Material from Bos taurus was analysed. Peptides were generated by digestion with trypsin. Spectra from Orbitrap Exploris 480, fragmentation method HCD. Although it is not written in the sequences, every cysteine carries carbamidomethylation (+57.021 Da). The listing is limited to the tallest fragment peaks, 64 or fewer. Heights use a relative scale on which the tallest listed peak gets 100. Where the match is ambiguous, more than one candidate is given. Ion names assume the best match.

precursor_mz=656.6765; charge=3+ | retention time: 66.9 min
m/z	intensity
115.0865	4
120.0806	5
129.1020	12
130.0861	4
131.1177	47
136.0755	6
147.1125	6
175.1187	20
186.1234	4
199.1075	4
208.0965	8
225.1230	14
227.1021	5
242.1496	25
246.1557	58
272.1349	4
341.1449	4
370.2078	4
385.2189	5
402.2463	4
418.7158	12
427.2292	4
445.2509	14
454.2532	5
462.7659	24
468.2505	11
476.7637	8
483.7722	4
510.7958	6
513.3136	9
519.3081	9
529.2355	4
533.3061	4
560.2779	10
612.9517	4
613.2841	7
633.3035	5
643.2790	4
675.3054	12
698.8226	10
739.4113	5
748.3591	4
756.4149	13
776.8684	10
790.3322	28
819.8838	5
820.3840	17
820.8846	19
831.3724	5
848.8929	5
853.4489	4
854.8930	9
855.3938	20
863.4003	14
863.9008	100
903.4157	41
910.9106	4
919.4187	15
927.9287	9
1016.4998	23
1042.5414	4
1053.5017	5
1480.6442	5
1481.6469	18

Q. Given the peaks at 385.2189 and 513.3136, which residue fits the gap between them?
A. The residue mass of lysine (K) is 128.0950, which matches the gap of 128.0947.

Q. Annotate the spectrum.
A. 175.1187 is y1 | 445.2509 is y4 | 560.2779 is y5 | 675.3054 is y6 | 790.3322 is y7 | 903.4157 is y8 | 1016.4998 is y9 | 272.1349 is b2 | 385.2189 is b3 | 513.3136 is b4 | 739.4113 is b6 | 370.2078 is b6^2 | 853.4489 is b7 | 427.2292 is b7^2 | 476.7637 is b8^2 | 533.3061 is b9^2 | 418.7158 is b7-17^2 | 468.2505 is b8-17^2 | 341.1449 is int. PEN

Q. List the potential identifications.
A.
* RDLKPENVLLDDDGNVR (0.99)

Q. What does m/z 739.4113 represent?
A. The signal at m/z 739.4113 corresponds to b6, namely the first 6 residues (RDLKPE), charge 1+.